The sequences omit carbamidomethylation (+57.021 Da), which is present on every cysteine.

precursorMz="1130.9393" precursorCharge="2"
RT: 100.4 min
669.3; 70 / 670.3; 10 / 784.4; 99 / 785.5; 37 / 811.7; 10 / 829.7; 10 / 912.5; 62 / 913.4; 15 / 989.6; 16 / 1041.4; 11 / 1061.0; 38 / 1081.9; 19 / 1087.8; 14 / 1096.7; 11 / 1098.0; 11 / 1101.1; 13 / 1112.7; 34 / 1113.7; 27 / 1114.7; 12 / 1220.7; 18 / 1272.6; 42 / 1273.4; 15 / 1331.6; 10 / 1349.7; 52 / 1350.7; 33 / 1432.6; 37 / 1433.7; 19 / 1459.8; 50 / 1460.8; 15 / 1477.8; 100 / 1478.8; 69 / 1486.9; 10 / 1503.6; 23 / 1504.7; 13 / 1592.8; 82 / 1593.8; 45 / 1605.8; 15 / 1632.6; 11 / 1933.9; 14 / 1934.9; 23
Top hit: EVVSLTEACCAEGADPDCYD, probability 99%
Theoretical neutral mass: 2259.8606 Da
Explained intensity: 86%
Bonds covered: 10 of 19
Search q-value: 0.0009
Protein's organism: Homo sapiens
Residues whose order the peaks leave open: E1-V3, S4-T6, G13-A14, P16-D20
Peaks accounted for:
* 1477.8 = b14
* 784.4 = y6
* 1592.8 = b15
* 669.3 = y5
* 1478.8 = b14 M+1
* 912.5 = y8
* 1349.7 = b12
* 1459.8 = b14-H2O
* 1593.8 = b15 M+1
* 1272.6 = y11
* 1432.6 = y12
* 785.5 = y6 M+1
* 1112.7 = y10
* 1350.7 = b12 M+1
* 1113.7 = y10 M+1
* 1503.6 = y13
* 1433.7 = y12 M+1
* 1220.7 = b11
* 989.6 = b9
* 913.4 = y8 M+1
* 1460.8 = b14-H2O M+1
* 1273.4 = y11 M+1
* 1933.9 = y17
* 1504.7 = y13 M+1
* 1632.6 = y14
* 1041.4 = y9
* 811.7 = b8-H2O
* 1331.6 = b12-H2O
* 670.3 = y5 M+1
* 829.7 = b8

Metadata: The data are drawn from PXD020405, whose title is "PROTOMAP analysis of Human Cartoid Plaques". Sample species: Homo sapiens. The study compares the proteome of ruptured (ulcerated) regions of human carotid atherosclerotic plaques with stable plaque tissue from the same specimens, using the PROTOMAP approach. Conditions of this sample: material: carotid atherosclerotic plaque tissue; clinical group: carotid atherosclerosis; method: SDS-PAGE in-gel tryptic digest, label-free LC-MS/MS; fraction: gel band 10. Digestion protease: trypsin. Ions fragmented via CID. Expect fragment mass errors of up to 0.5 m/z.